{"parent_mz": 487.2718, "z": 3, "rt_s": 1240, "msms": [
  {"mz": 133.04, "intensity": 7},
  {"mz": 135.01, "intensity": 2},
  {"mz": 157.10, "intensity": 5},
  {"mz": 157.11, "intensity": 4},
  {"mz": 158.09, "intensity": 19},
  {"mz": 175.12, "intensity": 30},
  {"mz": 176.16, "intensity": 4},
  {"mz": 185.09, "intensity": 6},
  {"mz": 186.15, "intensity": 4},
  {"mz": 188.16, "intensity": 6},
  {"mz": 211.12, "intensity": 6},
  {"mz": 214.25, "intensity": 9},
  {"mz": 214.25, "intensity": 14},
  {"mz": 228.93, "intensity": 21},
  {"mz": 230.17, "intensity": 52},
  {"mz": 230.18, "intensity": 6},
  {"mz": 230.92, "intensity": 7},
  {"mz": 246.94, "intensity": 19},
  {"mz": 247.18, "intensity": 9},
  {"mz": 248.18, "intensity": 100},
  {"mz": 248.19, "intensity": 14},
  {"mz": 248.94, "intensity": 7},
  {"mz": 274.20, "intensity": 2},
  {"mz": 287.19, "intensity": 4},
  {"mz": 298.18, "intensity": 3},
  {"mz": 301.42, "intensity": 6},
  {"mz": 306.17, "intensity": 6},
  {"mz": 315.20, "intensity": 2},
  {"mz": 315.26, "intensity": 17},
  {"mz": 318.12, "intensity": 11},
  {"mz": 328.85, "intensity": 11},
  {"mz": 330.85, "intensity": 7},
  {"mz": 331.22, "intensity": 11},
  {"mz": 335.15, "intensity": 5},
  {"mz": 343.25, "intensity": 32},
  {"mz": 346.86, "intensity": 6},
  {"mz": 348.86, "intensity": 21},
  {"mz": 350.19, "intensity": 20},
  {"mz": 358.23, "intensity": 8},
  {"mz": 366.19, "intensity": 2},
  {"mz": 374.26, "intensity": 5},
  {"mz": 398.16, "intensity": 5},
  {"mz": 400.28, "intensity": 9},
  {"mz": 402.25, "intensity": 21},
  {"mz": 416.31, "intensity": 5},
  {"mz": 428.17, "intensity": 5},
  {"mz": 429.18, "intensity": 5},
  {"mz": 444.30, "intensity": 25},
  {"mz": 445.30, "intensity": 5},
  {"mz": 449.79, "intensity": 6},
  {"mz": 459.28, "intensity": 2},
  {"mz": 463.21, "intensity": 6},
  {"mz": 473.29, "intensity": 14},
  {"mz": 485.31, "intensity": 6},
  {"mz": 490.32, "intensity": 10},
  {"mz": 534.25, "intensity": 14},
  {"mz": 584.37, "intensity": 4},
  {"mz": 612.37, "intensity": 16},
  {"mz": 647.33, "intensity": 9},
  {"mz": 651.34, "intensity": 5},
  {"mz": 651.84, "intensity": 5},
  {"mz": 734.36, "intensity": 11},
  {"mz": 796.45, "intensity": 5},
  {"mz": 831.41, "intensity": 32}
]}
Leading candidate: (tmt)-TAARPSLAQC(cam)R, secure
Mods: a TMT 6/10/11-plex tag on the N-terminus and carbamidomethylation on C10; Molecular formula: C57[13C]4H107N20[15N]O18S; Calculated mass: 1458.7928 Da; Error: +0.5 ppm; Matched intensity: 37%; Bonds covered: 10 of 10; Source protein: Kinesin-like protein KIFC3 (Kifc3, O35231); Taxon: Mus musculus; Precursor neutral mass: 1458.794 Da; Order taken from the database: none
Annotated peaks: y1 at 175.12, y2 at 335.15, y3 at 463.21, y4 at 534.25, y5 at 647.33, y6 at 734.36, y7 at 831.41, b1 at 331.22, b2 at 402.25, b3 at 473.29, b4 2+ at 315.20, y1-H2O at 157.11, y1-NH3 at 158.09, y2-NH3 at 318.12, b4-NH3 at 612.37, b6-NH3 at 796.45, a2 at 374.26, a3 at 445.30, int. PSL at 298.18, immonium C(cam) at 133.04, tag ion at 230.17

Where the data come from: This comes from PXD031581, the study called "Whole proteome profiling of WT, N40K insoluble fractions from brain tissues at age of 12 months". This sample is of Mus musculus origin. Experimental condition: run type: fraction series; material: hippocampus; time: 12 months of age; extract: RIPA-insoluble fraction (8 M urea, 2% SDS); tmt mix: wild type and N40K transgenic; fraction: 36. Proteins were subjected to digestion with trypsin. MS instrument: Q Exactive HF | fragmentation: HCD.